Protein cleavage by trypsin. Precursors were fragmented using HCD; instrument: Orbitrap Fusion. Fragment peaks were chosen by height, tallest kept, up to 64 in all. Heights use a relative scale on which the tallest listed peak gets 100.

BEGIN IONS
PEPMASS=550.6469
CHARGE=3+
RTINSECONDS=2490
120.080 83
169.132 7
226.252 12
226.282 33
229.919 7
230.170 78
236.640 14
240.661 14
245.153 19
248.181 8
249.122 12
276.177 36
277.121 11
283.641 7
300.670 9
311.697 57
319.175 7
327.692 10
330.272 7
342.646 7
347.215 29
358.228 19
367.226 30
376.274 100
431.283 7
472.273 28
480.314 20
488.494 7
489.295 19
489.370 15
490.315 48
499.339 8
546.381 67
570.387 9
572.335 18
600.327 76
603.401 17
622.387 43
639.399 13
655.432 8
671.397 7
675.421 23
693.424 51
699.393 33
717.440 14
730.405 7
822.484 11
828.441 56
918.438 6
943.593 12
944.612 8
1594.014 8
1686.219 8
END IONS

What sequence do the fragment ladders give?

The uncharged mass of the precursor at m/z 550.6469 (3+) is 1648.919 Da.

For the y series, read from the C-terminus and start from water plus a proton (19.018):
y1 376.274: +357.256 = K(+229.16)
y3 546.381: +170.107 = a gap consistent with A + V, or G + L/I
y4 675.421: +129.040 = E
y5 822.484: +147.063 = F
What remains between the final y ion and the whole peptide (MH+)? 827.44 = an open gap

For the b series, read from the N-terminus and start from a proton (1.007):
b1 358.228: +357.221 = Q with the terminal +229.16
b2 472.273: +114.045 = N
b3 600.327: +128.054 = Q
b4 699.393: +99.066 = V
b5 828.441: +129.048 = E

Sequence with mass gaps: [TMT6plex]-QNQVEFE[gap 170.107]K[TMT6plex].

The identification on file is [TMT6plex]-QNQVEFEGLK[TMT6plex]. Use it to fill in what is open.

GL weighs 170.106, for the gap of 170.107.
The peptide's calculated mass is 1648.919 Da.

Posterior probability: 0.99
Identified fragments:
ion	m/z
y1 +K[TMT6plex]	376.274
y3 +GL	546.381
y4 +E	675.421
y5 +F	822.484
b1 +[TMT6plex]-Q	358.228
b2 +N	472.273
b3 +Q	600.327
b4 +V	699.393
b5 +E	828.441
a3	572.335
a4	671.397
immonium F	120.080
tag ion	230.170